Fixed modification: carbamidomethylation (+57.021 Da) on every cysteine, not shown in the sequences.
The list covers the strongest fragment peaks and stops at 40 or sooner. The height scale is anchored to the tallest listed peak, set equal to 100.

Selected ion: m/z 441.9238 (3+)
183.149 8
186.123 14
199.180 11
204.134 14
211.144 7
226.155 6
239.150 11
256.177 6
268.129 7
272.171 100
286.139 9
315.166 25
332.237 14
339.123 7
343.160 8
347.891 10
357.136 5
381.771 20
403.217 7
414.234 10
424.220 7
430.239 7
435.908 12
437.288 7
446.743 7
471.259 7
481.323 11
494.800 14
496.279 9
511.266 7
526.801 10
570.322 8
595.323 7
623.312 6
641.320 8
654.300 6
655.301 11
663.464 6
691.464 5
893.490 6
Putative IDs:
* VRPKPIVM(ox)DPR, 90%
PTMs: oxidation on M8 | Chemical formula: C58H102N18O15S | Calculated monoisotopic mass: 1322.7493 Da | Mass error: +0.2 ppm | Bonds covered: 4 of 10 | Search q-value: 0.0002 | Source protein: Mitochondrial import inner membrane translocase subunit TIM54 (CTHT_0034980, G0S6N2) | Position in protein: 330-340
Annotated peaks:
183.149 8 unassigned
186.123 14 unassigned
199.180 11 unassigned
204.134 14 unassigned
211.144 7 unassigned
226.155 6 unassigned
239.150 11 b2-NH3
256.177 6 b2
268.129 7 unassigned
272.171 100 y2
286.139 9 unassigned
315.166 25 unassigned
332.237 14 unassigned
339.123 7 unassigned
343.160 8 unassigned
347.891 10 unassigned
357.136 5 unassigned
381.771 20 unassigned
403.217 7 unassigned
414.234 10 unassigned
424.220 7 unassigned
430.239 7 unassigned
435.908 12 unassigned
437.288 7 unassigned
446.743 7 unassigned
471.259 7 unassigned
481.323 11 b4
494.800 14 unassigned
496.279 9 unassigned
511.266 7 unassigned
526.801 10 b9++
570.322 8 unassigned
595.323 7 unassigned
623.312 6 unassigned
641.320 8 unassigned
654.300 6 unassigned
655.301 11 unassigned
663.464 6 a6
691.464 5 b6
893.490 6 unassigned

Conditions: The analysed material came from Thermochaetoides thermophila. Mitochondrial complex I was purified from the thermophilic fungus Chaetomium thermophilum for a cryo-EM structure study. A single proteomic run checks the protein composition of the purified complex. Conditions of this sample: material: purified mitochondrial complex I. Protease used: trypsin. Tandem mass spectra were obtained on Orbitrap Fusion Lumos by means of HCD fragmentation.